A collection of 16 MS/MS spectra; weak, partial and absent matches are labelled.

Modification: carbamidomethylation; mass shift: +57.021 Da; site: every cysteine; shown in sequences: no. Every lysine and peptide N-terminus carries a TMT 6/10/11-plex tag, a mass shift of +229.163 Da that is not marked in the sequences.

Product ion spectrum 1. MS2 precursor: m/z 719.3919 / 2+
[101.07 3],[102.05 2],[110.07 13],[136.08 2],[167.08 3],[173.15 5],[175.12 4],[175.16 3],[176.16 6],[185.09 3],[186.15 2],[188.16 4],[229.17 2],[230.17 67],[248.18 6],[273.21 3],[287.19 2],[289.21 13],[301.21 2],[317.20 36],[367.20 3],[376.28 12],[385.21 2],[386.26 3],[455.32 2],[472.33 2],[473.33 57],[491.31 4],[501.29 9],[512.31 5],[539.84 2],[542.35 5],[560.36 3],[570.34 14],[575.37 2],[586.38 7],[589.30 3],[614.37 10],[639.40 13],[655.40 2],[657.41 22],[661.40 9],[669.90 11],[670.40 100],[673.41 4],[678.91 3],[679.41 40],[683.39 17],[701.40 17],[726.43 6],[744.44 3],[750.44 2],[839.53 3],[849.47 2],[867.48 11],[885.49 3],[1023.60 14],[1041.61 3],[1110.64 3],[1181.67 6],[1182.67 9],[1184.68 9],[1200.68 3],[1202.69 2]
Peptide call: SPSLS(+79.97)PSPK 70%; SPSLSPS(+79.97)PK 30%
Measured neutral mass: 1436.769 Da
Annotated peaks (first sequence):
int(PS-H2O): 167.08
int(PS): 185.09
cleaved tag: 230.17
a1: 289.21
b1: 317.20
y1: 376.28
a2: 386.26
y2-H2O: 455.32
y2: 473.33
b3: 501.29
y8-H3PO4++: 512.31
y3-H2O: 542.35
y3: 560.36
a4: 586.38
b4: 614.37
y4-H2O: 639.40
y4: 657.41
precursor-H3PO4++: 670.40
b5-H3PO4: 683.39
y5-H3PO4: 726.43
y6-H3PO4: 839.53
b7-H3PO4: 867.48
y8-H3PO4: 1023.60

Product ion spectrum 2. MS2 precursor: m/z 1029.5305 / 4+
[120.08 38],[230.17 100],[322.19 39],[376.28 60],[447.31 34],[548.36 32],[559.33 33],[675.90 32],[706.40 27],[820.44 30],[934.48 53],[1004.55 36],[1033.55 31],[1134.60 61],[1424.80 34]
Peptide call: VTEFNNVTPLSEEEVASIKDVSPS(+79.97)PETETAK 40%; VTEFNNVTPLSEEEVASIKDVS(+79.97)PSPETETAK 35%; VTEFNNVTPLSEEEVAS(+79.97)IKDVSPSPETETAK 10%; VTEFNNVTPLS(+79.97)EEEVASIKDVSPSPETETAK 10%
Measured neutral mass: 4114.093 Da
Annotated peaks (first sequence):
imm. F: 120.08
cleaved tag: 230.17
y1: 376.28
y2: 447.31
y3: 548.36
b3: 559.33
b4: 706.40
b5: 820.44
b6: 934.48
y7: 1004.55
b7: 1033.55
b8: 1134.60

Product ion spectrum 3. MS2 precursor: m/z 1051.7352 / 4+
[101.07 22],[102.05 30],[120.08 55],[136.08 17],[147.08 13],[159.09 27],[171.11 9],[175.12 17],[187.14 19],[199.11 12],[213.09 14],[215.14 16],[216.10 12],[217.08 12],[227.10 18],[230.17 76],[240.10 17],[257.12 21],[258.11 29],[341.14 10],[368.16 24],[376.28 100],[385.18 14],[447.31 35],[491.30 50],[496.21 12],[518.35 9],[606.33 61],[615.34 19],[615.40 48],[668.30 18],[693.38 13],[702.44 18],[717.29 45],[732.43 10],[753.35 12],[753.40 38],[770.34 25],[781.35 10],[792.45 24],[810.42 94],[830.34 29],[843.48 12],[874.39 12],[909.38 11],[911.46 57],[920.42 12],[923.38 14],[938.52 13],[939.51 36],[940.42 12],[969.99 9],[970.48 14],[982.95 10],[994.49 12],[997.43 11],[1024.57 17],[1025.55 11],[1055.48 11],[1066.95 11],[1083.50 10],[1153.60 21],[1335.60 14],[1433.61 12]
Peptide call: RNDS(+79.97)YTEEEPEWFSAGPTSQSETIELTGFDDK 50%; RNDSYT(+79.97)EEEPEWFSAGPTSQSETIELTGFDDK 40%
Measured neutral mass: 4202.912 Da
Annotated peaks (first sequence):
imm. Q: 101.07
imm. E: 102.05
imm. F: 120.08
imm. Y: 136.08
imm. W: 159.09
int(PT-CO): 171.11
int(TI-CO): 187.14
int(PT): 199.11
int(TI): 215.14
int(SQ): 216.10
int(SE): 217.08
int(EP): 227.10
cleaved tag: 230.17
y1: 376.28
y2: 491.30
y3: 606.33
b3: 615.34
b9-H3PO4++: 668.30
b9++: 717.29
y4: 753.40
b11-H3PO4++: 781.35
y5: 810.42
b11++: 830.34
b12-H3PO4++: 874.39
y6: 911.46
b12++: 923.38
b16-H3PO4++: 1055.48
b15-H2O++: 1066.95
y8: 1153.60
b9-H3PO4: 1335.60

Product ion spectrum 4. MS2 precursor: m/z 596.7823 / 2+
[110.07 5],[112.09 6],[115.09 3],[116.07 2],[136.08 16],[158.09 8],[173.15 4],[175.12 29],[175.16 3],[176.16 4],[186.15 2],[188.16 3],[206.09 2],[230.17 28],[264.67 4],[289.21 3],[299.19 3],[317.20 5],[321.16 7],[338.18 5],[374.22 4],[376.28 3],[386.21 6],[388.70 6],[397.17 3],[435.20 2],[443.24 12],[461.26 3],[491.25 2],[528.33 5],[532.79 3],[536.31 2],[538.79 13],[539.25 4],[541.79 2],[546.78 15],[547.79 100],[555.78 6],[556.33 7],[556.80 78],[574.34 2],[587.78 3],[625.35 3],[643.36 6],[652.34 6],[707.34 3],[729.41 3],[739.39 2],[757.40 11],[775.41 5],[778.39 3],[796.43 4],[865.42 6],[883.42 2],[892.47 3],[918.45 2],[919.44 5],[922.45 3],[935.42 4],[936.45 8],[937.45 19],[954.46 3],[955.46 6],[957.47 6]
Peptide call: SGS(+79.97)ISNYR 90%; SGSIS(+79.97)NYR 10%
Molecular formula: C44[13C]4H79N13[15N]O19P; Measured neutral mass: 1191.550 Da
Annotated peaks (first sequence):
imm. R-NH3: 112.09
imm. Y: 136.08
y1-NH3: 158.09
y1: 175.12
cleaved tag: 230.17
a1: 289.21
b1: 317.20
y2-NH3: 321.16
y2: 338.18
b2: 374.22
y3-NH3: 435.20
b3-H3PO4: 443.24
y4: 539.25
precursor-H3PO4++: 547.79
b4-H3PO4: 556.33
precursor-H2O++: 587.78
b5-H3PO4: 643.36
y5: 652.34
b6-H3PO4: 757.40
y7-H3PO4: 778.39

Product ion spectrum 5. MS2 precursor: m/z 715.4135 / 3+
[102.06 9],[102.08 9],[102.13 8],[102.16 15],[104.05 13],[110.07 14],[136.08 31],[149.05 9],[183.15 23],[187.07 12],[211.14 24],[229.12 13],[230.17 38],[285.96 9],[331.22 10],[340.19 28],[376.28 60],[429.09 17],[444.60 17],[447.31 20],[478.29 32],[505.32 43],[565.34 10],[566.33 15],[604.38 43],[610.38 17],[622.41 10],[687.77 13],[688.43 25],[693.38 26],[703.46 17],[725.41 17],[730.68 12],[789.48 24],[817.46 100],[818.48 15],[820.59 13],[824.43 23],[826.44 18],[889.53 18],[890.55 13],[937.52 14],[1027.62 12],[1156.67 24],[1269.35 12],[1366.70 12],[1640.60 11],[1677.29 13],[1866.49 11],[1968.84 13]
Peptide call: TFPLEPLEVGEVVEK 99%
Molecular formula: C94[13C]8H164N18[15N]2O29; Measured neutral mass: 2143.219 Da
Annotated peaks:
cleaved tag: 230.17
b1: 331.22
int(PLE): 340.19
y1: 376.28
b2: 478.29
y2: 505.32
y3: 604.38
b4: 688.43
y4: 703.46
b5: 817.46
y6: 889.53
b7: 1027.62

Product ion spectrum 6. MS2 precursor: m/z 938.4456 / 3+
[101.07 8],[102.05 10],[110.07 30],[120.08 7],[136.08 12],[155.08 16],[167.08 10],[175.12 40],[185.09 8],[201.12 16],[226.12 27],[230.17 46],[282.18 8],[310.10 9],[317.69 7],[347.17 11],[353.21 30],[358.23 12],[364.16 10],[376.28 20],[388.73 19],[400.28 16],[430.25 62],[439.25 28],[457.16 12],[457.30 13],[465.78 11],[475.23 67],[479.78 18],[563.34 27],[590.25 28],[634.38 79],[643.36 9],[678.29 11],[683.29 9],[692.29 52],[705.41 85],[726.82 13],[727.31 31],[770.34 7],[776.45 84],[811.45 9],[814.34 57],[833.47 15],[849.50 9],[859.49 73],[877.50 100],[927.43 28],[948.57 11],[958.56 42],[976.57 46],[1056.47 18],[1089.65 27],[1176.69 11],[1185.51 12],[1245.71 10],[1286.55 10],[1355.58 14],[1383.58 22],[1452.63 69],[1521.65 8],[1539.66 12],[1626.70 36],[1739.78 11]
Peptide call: GLYAAATVISSPS(+79.97)TEELSHDQGDR 70%; GLYAAATVISSPST(+79.97)EELSHDQGDR 30%
Measured neutral mass: 2812.315 Da
Annotated peaks (first sequence):
imm. Q: 101.07
imm. E: 102.05
imm. H: 110.07
imm. Y: 136.08
int(SP-H2O): 167.08
y1: 175.12
int(SP): 185.09
int(TV): 201.12
cleaved tag: 230.17
y3: 347.17
y6++: 364.16
b2: 400.28
y4: 475.23
b3: 563.34
y5: 590.25
b4: 634.38
y12-H3PO4++: 678.29
b5: 705.41
y13-H3PO4++: 726.82
y6: 727.31
y14-H3PO4++: 770.34
b6: 776.45
y7: 814.34
a7: 849.50
b7-H2O: 859.49
b7: 877.50
y8: 927.43
a8: 948.57
b8-H2O: 958.56
b8: 976.57
y9: 1056.47
b9: 1089.65
b10: 1176.69
y10: 1185.51
b11-H2O: 1245.71
y12-H3PO4: 1355.58
y13-H3PO4: 1452.63
y14-H3PO4: 1539.66
y15-H3PO4: 1626.70
y16-H3PO4: 1739.78

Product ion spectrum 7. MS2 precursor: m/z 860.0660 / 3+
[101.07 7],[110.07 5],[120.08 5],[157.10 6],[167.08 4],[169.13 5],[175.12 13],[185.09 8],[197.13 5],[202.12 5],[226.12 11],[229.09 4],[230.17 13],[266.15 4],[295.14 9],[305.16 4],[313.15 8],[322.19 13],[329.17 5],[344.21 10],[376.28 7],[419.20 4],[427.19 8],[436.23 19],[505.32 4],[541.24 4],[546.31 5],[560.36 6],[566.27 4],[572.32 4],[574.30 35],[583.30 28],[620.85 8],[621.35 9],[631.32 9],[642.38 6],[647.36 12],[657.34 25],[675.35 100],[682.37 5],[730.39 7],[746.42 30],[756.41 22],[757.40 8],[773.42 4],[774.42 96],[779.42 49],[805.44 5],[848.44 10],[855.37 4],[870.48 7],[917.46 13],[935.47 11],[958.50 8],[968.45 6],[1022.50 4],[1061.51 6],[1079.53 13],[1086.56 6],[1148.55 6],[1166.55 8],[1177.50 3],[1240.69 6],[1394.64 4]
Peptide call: NTETVPSQNNSGSSS(+79.97)PVFNFR 95%
Molecular formula: C103[13C]4H166N30[15N]O41P; Measured neutral mass: 2577.176 Da
Annotated peaks:
imm. Q: 101.07
imm. F: 120.08
int(PS-CO): 157.10
int(PS-H2O): 167.08
int(VP-CO): 169.13
y1: 175.12
int(PS): 185.09
int(VP): 197.13
int(NN): 229.09
cleaved tag: 230.17
int(PSQ-H2O): 295.14
y2-NH3: 305.16
int(PSQ): 313.15
y2: 322.19
b1: 344.21
y3-NH3: 419.20
int(PSQN): 427.19
y3: 436.23
int(PSQNN): 541.24
a3: 546.31
y4-NH3: 566.27
b3: 574.30
y4: 583.30
a4: 647.36
b4-H2O: 657.34
b4: 675.35
y5: 682.37
a5: 746.42
b5-H2O: 756.41
b5-NH3: 757.40
b5: 774.42
y6: 779.42
y7-H3PO4: 848.44
y8-H3PO4: 935.47
b7: 958.50
y9-H3PO4: 1022.50
y10-H3PO4: 1079.53
b8: 1086.56
y11-H3PO4: 1166.55
y10: 1177.50
y13-H3PO4: 1394.64

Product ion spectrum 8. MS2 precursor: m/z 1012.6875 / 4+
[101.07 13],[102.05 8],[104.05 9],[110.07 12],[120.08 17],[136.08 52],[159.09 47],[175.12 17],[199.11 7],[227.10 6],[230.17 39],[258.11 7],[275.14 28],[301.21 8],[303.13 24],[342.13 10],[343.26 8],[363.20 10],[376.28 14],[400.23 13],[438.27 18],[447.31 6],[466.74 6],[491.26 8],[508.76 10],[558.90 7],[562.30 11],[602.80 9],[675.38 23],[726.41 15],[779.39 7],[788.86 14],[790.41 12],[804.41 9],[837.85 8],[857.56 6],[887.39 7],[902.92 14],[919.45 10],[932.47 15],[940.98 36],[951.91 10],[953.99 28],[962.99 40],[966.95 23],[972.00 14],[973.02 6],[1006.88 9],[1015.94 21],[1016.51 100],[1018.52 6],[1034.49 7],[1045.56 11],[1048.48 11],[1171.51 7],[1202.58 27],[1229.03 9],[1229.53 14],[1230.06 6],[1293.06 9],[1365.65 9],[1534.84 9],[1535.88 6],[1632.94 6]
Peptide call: AHPEDRGPDSS(+79.97)TDVEQYMDDQYWPEDLAQSTR 40%; AHPEDRGPDS(+79.97)STDVEQYMDDQYWPEDLAQSTR 40%; AHPEDRGPDSST(+79.97)DVEQYMDDQYWPEDLAQSTR 15%
Measured neutral mass: 4046.721 Da
Annotated peaks (first sequence):
imm. Q: 101.07
imm. E: 102.05
imm. M: 104.05
imm. H: 110.07
imm. Y: 136.08
imm. W: 159.09
y1: 175.12
int(PE-CO): 199.11
int(PE): 227.10
cleaved tag: 230.17
int(EQ): 258.11
b1: 301.21
int(PED): 342.13
y3: 363.20
b2: 438.27
y4: 491.26
y9++: 508.76
b13+++: 558.90
y5: 562.30
b9++: 602.80
y6: 675.38
b5: 779.39
b13-H3PO4++: 788.86
y7: 790.41
b13++: 837.85
b14++: 887.39
b15-H3PO4++: 902.92
y8: 919.45
b15++: 951.91
b16-H3PO4++: 966.95
b16++: 1015.94
y9: 1016.51
b17-H3PO4++: 1048.48
b19-H3PO4++: 1171.51
y10: 1202.58
b20-H3PO4++: 1229.03
b20-H3PO4++ isotope: 1229.53
b21-H3PO4++: 1293.06
y11: 1365.65

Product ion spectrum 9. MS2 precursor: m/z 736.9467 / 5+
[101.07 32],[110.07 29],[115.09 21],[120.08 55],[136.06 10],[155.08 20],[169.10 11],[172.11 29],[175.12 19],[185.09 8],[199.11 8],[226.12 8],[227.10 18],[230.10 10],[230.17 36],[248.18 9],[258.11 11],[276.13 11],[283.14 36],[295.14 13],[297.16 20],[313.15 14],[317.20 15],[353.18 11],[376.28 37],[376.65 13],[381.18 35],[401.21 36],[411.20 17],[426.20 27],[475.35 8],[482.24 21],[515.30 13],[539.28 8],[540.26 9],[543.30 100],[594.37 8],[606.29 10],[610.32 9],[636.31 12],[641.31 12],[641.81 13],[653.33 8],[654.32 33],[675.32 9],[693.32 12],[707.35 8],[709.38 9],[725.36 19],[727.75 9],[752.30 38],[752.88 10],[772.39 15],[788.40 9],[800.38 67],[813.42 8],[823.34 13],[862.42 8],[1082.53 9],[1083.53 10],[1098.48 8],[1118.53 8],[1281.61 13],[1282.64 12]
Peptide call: SPEPCPGQQAPGPEPSQPAQELAFQAPSS(+79.97)PER 80%; SPEPCPGQQAPGPEPSQPAQELAFQAPS(+79.97)SPER 10%
Measured neutral mass: 3679.697 Da
Annotated peaks (first sequence):
imm. Q: 101.07
imm. F: 120.08
y1: 175.12
int(APG): 226.12
cleaved tag: 230.17
int(PGQ): 283.14
int(PSQ-H2O): 295.14
int(QAP): 297.16
int(PSQ): 313.15
b1: 317.20
y6++: 376.65
int(PGPE): 381.18
y3: 401.21
int(PGQQ): 411.20
int(PAQE): 426.20
int(PGQQA): 482.24
a3: 515.30
int(PAQEL): 539.28
b3: 543.30
int(PAQELA): 610.32
y6-H3PO4: 654.32
y7-H3PO4: 725.36
y6: 752.30
a5: 772.39
b5: 800.38
y7: 823.34
b10: 1281.61

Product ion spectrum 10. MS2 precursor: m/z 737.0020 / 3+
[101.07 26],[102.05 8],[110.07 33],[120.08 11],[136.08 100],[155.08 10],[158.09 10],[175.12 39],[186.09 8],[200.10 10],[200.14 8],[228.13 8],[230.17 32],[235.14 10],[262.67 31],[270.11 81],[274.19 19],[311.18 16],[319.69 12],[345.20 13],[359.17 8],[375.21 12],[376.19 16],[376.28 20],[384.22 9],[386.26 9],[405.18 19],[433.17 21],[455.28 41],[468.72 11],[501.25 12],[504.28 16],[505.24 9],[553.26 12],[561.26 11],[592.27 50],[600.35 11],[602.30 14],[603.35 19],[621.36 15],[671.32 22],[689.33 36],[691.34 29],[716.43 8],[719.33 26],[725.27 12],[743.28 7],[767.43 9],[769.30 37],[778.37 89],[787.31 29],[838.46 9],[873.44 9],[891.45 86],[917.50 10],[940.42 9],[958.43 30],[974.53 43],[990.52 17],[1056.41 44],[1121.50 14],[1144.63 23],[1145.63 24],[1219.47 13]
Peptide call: DSS(+79.97)TSPGDYVLSVSENSR 50%; DS(+79.97)STSPGDYVLSVSENSR 40%; DSSTS(+79.97)PGDYVLSVSENSR 5%
Measured neutral mass: 2207.984 Da
Annotated peaks (first sequence):
imm. E: 102.05
imm. Y: 136.08
int(PG): 155.08
y1-NH3: 158.09
y1: 175.12
cleaved tag: 230.17
int(PGD): 270.11
b1: 345.20
y3-NH3: 359.17
y3: 376.19
int(PGDY): 433.17
b3-H3PO4: 501.25
y4: 505.24
y5: 592.27
b4-H3PO4: 602.30
b5-H3PO4: 689.33
y6: 691.34
b5-H2O: 769.30
y7: 778.37
b5: 787.31
y8-H2O: 873.44
y8: 891.45
b8-H3PO4: 958.43
y9: 990.52
b8: 1056.41
b9-H3PO4: 1121.50
b9: 1219.47

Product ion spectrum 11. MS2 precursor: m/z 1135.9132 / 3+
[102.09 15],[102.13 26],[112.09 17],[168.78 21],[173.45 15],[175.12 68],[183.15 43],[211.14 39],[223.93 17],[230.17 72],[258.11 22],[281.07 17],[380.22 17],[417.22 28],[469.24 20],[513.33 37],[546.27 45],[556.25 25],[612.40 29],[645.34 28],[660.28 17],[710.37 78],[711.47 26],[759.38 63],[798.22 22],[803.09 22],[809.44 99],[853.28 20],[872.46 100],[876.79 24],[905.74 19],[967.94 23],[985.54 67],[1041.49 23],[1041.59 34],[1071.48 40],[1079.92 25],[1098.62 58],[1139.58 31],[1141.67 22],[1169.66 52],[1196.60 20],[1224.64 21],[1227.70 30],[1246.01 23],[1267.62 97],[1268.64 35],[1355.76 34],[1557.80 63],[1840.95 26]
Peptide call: TS(+79.97)LVVSQDGAPLGSNLSDQELLLNVENQR 75%; T(+79.97)SLVVSQDGAPLGSNLSDQELLLNVENQR 25%
Measured neutral mass: 3404.718 Da
Annotated peaks (first sequence):
imm. R-NH3: 112.09
y1: 175.12
int(PL-CO): 183.15
int(PL): 211.14
cleaved tag: 230.17
int(QE): 258.11
y3: 417.22
int(PLGSN): 469.24
b3-H3PO4: 513.33
y4: 546.27
b4-H3PO4: 612.40
y5: 645.34
b4: 710.37
b5-H3PO4: 711.47
y6: 759.38
b5: 809.44
y7: 872.46
y8: 985.54
b8-H3PO4: 1041.59
y9: 1098.62
b10: 1267.62
y13: 1557.80

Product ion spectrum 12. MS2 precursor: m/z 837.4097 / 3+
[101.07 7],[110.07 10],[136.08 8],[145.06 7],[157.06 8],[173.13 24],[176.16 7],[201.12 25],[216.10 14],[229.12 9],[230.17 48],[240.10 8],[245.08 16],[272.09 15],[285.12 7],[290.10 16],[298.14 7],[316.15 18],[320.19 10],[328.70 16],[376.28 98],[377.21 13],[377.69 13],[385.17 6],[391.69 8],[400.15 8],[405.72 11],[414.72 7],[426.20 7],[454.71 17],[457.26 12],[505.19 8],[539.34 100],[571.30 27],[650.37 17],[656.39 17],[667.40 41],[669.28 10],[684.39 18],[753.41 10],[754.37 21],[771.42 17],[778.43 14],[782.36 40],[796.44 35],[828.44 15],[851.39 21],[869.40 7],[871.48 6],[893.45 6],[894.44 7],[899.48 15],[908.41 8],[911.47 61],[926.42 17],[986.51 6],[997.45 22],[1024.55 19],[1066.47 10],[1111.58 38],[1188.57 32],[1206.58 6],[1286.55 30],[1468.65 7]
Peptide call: TGS(+79.97)NISGASSDISLDEQYK 90%; T(+79.97)GSNISGASSDISLDEQYK 10%
Molecular formula: C97[13C]8H171N24[15N]2O42P; Measured neutral mass: 2509.207 Da
Annotated peaks (first sequence):
imm. Q: 101.07
imm. Y: 136.08
int(SG): 145.06
int(IS-CO): 173.13
int(IS): 201.12
int(SGA): 216.10
int(DI): 229.12
cleaved tag: 230.17
int(DE): 245.08
int(SSD-H2O): 272.09
int(SSD): 290.10
int(SDI-H2O): 298.14
int(SDI): 316.15
y1: 376.28
b3-H3PO4: 457.26
y2: 539.34
b4-H3PO4: 571.30
y3-NH3: 650.37
y3: 667.40
b4: 669.28
b5-H3PO4: 684.39
a5: 754.37
b6-H3PO4: 771.42
y4-H2O: 778.43
b5: 782.36
y4: 796.44
b7-H3PO4: 828.44
b6-H2O: 851.39
b6: 869.40
y5-H2O: 893.45
y5-NH3: 894.44
b8-H3PO4: 899.48
b7-H2O: 908.41
y5: 911.47
b7: 926.42
b9-H3PO4: 986.51
b8: 997.45
y6: 1024.55
b9-H2O: 1066.47
y7: 1111.58
b11-H3PO4: 1188.57
b11: 1286.55
b13-H2O: 1468.65

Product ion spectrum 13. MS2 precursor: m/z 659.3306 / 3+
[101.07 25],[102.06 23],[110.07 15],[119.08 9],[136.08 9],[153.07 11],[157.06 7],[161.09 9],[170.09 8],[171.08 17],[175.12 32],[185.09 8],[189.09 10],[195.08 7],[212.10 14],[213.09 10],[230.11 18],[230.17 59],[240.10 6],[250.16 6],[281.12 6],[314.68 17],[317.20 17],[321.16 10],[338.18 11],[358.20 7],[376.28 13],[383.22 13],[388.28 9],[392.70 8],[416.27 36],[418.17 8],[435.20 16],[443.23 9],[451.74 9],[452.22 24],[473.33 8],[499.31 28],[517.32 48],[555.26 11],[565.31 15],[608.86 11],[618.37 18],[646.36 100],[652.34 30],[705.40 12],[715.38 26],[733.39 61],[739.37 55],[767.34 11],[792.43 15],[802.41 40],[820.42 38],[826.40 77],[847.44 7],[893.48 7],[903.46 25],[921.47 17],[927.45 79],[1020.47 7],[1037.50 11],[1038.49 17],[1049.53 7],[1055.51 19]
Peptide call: SVTESSTQTSSSINYR 99%
Molecular formula: C78[13C]4H135N22[15N]O33; Measured neutral mass: 1974.970 Da
Annotated peaks:
imm. Q: 101.07
imm. E: 102.06
imm. Y: 136.08
int(ST-CO): 161.09
int(ST-H2O): 171.08
y1: 175.12
int(ST): 189.09
int(TQ-H2O): 212.10
int(TQ): 230.11
cleaved tag: 230.17
b1: 317.20
y2-NH3: 321.16
y2: 338.18
a2: 388.28
b2: 416.27
y3-NH3: 435.20
y3: 452.22
b3-H2O: 499.31
b3: 517.32
y4: 565.31
a4: 618.37
b4: 646.36
y5: 652.34
a5: 705.40
b5-H2O: 715.38
b5: 733.39
y6: 739.37
a6: 792.43
b6-H2O: 802.41
b6: 820.42
y7: 826.40
a7: 893.48
b7-H2O: 903.46
b7: 921.47
y8: 927.45
y9-H2O: 1037.50
y9-NH3: 1038.49
b8: 1049.53
y9: 1055.51

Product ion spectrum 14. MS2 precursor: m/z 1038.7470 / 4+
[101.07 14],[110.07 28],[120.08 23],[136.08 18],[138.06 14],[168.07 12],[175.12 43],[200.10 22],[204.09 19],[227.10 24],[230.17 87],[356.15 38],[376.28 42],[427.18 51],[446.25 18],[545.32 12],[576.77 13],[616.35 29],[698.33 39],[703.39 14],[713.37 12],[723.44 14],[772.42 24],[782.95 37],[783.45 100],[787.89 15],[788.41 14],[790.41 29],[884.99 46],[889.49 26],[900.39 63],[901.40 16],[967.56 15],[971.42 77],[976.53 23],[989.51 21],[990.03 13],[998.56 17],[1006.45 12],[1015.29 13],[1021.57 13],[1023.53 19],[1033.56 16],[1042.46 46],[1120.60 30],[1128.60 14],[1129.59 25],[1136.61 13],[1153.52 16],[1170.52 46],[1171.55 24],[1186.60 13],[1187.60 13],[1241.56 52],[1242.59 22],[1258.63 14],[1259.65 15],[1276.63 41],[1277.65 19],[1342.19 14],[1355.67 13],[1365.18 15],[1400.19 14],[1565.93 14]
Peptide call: SEVASSVS(+79.97)GSSSPPAVTNHAPLPEEALAQAASDCYTVR 35%; SEVASSVSGSSS(+79.97)PPAVTNHAPLPEEALAQAASDCYTVR 20%; SEVASSVSGS(+79.97)SSPPAVTNHAPLPEEALAQAASDCYTVR 15%; SEVASSVSGSS(+79.97)SPPAVTNHAPLPEEALAQAASDCYTVR 10%
Measured neutral mass: 4150.959 Da
Annotated peaks (first sequence):
imm. Q: 101.07
imm. H: 110.07
imm. Y: 136.08
y1: 175.12
cleaved tag: 230.17
int(PEE): 356.15
int(PEEA): 427.18
b2: 446.25
b3: 545.32
y10-H2O++: 576.77
b4: 616.35
y5: 698.33
b5: 703.39
b6: 790.41
b7: 889.49
y7: 900.39
y8: 971.42
y9: 1042.46
y10: 1170.52
y11: 1241.56
b12-H3PO4: 1276.63

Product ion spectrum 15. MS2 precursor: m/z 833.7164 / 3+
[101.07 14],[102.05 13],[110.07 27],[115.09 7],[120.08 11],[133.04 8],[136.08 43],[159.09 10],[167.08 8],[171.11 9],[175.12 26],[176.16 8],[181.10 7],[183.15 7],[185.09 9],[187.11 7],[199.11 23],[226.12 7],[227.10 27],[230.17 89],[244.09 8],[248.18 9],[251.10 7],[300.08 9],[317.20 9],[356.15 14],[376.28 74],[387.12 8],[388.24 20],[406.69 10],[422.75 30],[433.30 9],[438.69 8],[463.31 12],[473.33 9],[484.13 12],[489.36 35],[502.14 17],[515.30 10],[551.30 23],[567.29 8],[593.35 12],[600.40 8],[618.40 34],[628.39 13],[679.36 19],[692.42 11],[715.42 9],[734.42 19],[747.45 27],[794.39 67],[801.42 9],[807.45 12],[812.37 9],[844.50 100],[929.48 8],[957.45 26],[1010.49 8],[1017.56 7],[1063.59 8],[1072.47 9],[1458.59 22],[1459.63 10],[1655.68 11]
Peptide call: SAYQDYDS(+79.97)DSDVPEELK 55%; SAYQDYDSDS(+79.97)DVPEELK 45%
Measured neutral mass: 2498.127 Da
Annotated peaks (first sequence):
imm. Q: 101.07
imm. E: 102.05
imm. Y: 136.08
int(PE-CO): 199.11
int(PE): 227.10
cleaved tag: 230.17
int(QD): 244.09
b1: 317.20
int(PEE): 356.15
y1: 376.28
b2: 388.24
y5++: 422.75
y2: 489.36
b3: 551.30
y3: 618.40
b4: 679.36
y4: 747.45
b5: 794.39
y5: 844.50
b6: 957.45
b7: 1072.47
b11-H3PO4: 1458.59

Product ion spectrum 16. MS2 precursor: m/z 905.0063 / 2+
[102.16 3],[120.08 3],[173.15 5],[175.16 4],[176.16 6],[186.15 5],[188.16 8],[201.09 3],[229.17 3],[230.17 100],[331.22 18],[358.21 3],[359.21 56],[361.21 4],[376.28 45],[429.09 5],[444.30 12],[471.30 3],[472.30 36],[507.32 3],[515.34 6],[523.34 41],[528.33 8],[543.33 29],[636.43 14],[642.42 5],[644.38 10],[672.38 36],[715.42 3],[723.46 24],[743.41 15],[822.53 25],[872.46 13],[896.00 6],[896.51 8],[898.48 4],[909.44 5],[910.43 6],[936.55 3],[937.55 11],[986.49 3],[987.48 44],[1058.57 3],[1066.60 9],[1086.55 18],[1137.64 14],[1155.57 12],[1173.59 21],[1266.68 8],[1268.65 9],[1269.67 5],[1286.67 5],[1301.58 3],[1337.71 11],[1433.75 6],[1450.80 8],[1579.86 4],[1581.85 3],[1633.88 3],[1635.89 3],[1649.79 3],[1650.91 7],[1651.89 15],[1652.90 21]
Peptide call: ELAEAEDVSIFK 99%
Molecular formula: C76[13C]8H135N15[15N]2O26; Measured neutral mass: 1807.998 Da
Annotated peaks:
imm. F: 120.08
int(AE): 201.09
cleaved tag: 230.17
a1: 331.22
b1: 359.21
y1: 376.28
a2: 444.30
b2: 472.30
a3: 515.34
y2: 523.34
b3: 543.33
y3: 636.43
a4: 644.38
b4: 672.38
a5: 715.42
y4: 723.46
b5: 743.41
y5: 822.53
b6: 872.46
precursor-H2O++: 896.00
precursor-H2O++ isotope: 896.51
y6: 937.55
b7: 987.48
y7: 1066.60
b8: 1086.55
y8: 1137.64
b9-H2O: 1155.57
b9: 1173.59
y9: 1266.68
b10-H2O: 1268.65
b10: 1286.67
y10: 1337.71
b11: 1433.75
y11: 1450.80

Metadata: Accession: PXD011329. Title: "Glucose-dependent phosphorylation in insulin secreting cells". Organism: Rattus norvegicus. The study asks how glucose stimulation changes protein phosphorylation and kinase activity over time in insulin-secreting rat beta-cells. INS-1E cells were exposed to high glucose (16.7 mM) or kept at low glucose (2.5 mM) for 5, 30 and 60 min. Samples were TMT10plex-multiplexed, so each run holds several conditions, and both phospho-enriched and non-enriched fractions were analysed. RIPA lysis, TCEP reduction, iodoacetamide alkylation, methanol/chloroform precipitation, trypsin/LysC digestion, TMT10plex labelling and pooling, TiO2 phosphopeptide enrichment; nano RP-LC MS/MS on an LTQ Orbitrap Elite with C18 PepMap columns. The proteins underwent trypsin digestion. Instrument used: LTQ Orbitrap Elite.